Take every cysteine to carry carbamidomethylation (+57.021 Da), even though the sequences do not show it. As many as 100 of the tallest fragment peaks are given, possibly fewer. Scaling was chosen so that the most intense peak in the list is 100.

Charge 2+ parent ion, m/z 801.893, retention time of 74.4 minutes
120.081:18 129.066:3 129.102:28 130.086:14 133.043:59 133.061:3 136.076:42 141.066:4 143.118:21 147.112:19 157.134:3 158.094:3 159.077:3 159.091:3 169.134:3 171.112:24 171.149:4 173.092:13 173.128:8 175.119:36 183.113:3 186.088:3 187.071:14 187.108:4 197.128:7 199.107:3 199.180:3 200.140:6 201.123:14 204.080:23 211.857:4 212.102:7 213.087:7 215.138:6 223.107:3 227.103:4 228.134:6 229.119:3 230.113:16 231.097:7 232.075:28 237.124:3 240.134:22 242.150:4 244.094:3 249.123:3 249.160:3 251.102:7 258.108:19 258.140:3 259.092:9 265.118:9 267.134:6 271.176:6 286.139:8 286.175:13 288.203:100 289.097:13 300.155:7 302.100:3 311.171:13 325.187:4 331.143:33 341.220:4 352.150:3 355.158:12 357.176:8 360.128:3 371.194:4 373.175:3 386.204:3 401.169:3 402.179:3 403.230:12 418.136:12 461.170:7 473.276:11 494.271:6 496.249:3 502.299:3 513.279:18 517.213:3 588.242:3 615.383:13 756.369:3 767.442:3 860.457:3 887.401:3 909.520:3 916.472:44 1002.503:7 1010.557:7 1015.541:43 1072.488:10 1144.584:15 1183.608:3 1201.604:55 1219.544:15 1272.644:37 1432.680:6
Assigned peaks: 133.043 C(cam) immonium, 143.118 a2+, 158.094 y1-NH3+, 171.112 b2+, 175.119 y1+, 258.108 internal AGE, 271.176 y2-NH3+, 286.139 internal GEV, 288.203 y2+, 289.097 internal CAG, 300.155 internal GEI, 302.100 internal DGE, 331.143 b3+, 357.176 internal AGEV, 386.204 y3-NH3+, 401.169 internal GEVD, 402.179 b4+, 403.230 y3+, 418.136 internal CAGE, 502.299 y4+, 588.242 b6+, 615.383 y5+, 916.472 y8+, 1015.541 y9+, 1144.584 y10+, 1201.604 y11+, 1272.644 y12+, 1432.680 y13+
Possible sequences:
  VACAGEVDGEIVDLR 99%
Theoretical neutral mass: 1601.7719 Da
Matched intensity: 51%
Cleavages seen: 11 of 14
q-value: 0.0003

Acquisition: Fecal proteins reduced (DTT), alkylated (iodoacetamide), SP3 bead clean-up, trypsin digestion, two peptide elution fractions; nanoLC on Acclaim PepMap C18 coupled via TriVersa NanoMate to Q Exactive HF, full MS 350-1550 m/z at 120,000 resolution, label-free. Enzyme used for proteolysis: trypsin. Data were collected on Q Exactive HF.